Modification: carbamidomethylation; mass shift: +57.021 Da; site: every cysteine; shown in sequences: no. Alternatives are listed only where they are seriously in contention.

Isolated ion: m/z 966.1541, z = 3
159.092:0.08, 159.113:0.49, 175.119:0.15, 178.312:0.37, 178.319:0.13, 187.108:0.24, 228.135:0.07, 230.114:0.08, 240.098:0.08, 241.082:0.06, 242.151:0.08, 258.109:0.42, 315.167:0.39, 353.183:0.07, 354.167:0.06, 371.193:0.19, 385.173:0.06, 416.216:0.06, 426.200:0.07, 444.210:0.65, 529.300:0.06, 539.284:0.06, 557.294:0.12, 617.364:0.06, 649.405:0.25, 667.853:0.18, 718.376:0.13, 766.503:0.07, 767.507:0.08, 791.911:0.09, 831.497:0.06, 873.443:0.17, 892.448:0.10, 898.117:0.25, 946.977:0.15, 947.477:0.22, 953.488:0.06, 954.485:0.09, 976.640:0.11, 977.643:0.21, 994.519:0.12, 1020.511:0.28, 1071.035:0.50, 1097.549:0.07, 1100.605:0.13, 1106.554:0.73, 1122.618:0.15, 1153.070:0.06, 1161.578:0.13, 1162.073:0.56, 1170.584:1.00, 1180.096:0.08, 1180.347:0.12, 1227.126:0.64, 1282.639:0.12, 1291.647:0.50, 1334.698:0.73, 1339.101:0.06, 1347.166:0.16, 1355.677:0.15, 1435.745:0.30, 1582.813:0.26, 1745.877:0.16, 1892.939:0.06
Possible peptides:
1. SVQEIQATFFYFTPN[+0.9840]KTEDTIFLR (98%)
Calculated monoisotopic mass: 2895.4331 Da; Intensity explained: 83%; Backbone bonds with an ion: 16 of 23; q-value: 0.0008; Observed mass: 2895.440 Da
Fragment assignments:
ion	m/z
y1	175.119
y5	649.405
y8	994.519
y9	1122.618
y11	1334.698
y11²⁺	667.853
y12	1435.745
y12²⁺	718.376
y13	1582.813
y13²⁺	791.911
y14	1745.877
y14²⁺	873.443
y15	1892.939
y15²⁺	946.977
y16²⁺	1020.511
y17²⁺	1071.035
y18²⁺	1106.554
y19²⁺	1170.584
y20²⁺	1227.126
y21²⁺	1291.647
y22²⁺	1355.677
b2	187.108
b3	315.167
b4	444.210
b5	557.294
y18-H2O²⁺	1097.549
y19-H2O²⁺	1161.578
y19-NH3²⁺	1162.073
y21-H2O²⁺	1282.639
y22-NH3²⁺	1347.166
b4-H2O	426.200
b5-H2O	539.284
a2	159.113
a4	416.216
a5	529.300
internal VQ	228.135
internal QE-CO	230.114
internal QE-H2O	240.098
internal IQ	242.151
internal QE	258.109
internal QEI-H2O	353.183
internal QEI	371.193
y15²⁺ M+1	947.477

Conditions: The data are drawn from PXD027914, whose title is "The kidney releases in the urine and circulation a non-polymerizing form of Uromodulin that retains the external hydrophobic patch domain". The sample derives from Homo sapiens. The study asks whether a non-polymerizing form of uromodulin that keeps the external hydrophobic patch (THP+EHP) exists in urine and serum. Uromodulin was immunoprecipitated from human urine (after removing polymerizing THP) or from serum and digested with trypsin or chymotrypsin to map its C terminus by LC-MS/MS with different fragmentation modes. The sample: method: Orbitrap Fusion Lumos, trypsin digest, EThcD. Peptides were generated by digestion with trypsin. The technique used to fragment the peptides was HCD.